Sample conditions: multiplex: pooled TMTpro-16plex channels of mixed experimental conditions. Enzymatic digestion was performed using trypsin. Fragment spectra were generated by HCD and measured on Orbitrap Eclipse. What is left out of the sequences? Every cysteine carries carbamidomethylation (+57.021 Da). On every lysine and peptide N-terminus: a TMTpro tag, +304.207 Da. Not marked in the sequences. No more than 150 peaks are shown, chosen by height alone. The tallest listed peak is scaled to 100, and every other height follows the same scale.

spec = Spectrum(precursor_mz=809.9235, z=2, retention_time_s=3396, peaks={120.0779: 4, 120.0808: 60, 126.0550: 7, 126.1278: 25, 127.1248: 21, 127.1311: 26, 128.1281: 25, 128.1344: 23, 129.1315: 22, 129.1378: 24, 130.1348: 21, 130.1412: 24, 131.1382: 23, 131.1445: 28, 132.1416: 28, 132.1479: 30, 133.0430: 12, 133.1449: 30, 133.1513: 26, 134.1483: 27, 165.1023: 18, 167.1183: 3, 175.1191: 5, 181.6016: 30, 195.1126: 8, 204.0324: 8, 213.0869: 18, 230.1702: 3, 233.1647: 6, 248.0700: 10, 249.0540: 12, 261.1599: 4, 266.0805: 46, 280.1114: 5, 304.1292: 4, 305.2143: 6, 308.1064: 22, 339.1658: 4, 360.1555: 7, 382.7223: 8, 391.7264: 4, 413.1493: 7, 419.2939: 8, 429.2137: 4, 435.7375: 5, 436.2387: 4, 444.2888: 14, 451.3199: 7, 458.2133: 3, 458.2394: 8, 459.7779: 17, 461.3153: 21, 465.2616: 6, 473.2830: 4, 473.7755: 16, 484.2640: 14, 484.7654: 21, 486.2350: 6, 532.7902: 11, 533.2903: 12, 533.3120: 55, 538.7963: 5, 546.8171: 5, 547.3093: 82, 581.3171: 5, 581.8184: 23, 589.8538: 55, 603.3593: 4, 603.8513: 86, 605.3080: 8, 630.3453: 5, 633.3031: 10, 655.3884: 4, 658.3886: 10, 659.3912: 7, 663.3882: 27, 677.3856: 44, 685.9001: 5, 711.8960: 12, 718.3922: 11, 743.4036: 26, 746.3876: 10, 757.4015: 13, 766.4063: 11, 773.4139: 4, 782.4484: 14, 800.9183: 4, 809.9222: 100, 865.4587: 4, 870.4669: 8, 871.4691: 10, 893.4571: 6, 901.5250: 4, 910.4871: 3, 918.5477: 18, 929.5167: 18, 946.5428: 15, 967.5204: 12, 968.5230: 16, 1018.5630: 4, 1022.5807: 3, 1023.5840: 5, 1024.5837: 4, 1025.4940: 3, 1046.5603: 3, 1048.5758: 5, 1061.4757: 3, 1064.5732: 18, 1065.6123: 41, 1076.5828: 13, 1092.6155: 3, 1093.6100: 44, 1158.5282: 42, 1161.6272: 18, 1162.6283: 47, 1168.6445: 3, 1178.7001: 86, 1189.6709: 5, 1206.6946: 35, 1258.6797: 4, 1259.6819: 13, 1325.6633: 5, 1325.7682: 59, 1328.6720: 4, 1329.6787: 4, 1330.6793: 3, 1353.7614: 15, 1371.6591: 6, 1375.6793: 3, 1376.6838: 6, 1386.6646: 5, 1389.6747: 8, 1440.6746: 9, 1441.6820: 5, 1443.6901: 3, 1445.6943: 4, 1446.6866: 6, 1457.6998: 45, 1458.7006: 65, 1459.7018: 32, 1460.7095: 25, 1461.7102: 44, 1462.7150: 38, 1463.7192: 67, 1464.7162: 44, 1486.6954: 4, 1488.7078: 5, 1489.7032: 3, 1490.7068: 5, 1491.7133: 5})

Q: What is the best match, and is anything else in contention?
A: RPPSGFFLFCS (0.99)

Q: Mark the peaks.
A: Imm-F = 120.08, reporter ion = 126.13, reporter ion = 127.12, reporter ion = 127.13, reporter ion = 128.13, reporter ion = 128.13, reporter ion = 129.13, reporter ion = 129.14, reporter ion = 130.13, reporter ion = 130.14, reporter ion = 131.14, reporter ion = 131.14, reporter ion = 132.14, reporter ion = 132.15, Imm-C(cam) = 133.04, reporter ion = 133.14, reporter ion = 133.15, reporter ion = 134.15, y2-H2O = 248.07, y2 = 266.08, tag ion = 305.21, internal PPSG = 339.17, b5-NH3²⁺ = 391.73, y3 = 413.15, b1 = 461.32, b6-NH3²⁺ = 465.26, b6²⁺ = 473.78, internal PPSGF = 486.24, b7-NH3²⁺ = 538.80, b7²⁺ = 547.31, b8²⁺ = 603.85, internal PPSGFF = 633.30, b9²⁺ = 677.39, b10²⁺ = 757.40, b5-NH3 = 782.45, parent-H2O²⁺ = 800.92, parent²⁺ = 809.92, a6 = 918.55, b6-NH3 = 929.52, b6 = 946.54, y9 = 1061.48, a7 = 1065.61, b7-NH3 = 1076.58, b7 = 1093.61, y10 = 1158.53, a8 = 1178.70, b8-NH3 = 1189.67, b8 = 1206.69, a9 = 1325.77, b9 = 1353.76

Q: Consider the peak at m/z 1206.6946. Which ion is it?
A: Ion: b8. m/z: 1206.6946. Corresponds to the first 8 residues (RPPSGFFL), charge 1+.

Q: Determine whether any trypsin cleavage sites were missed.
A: No missed cleavages.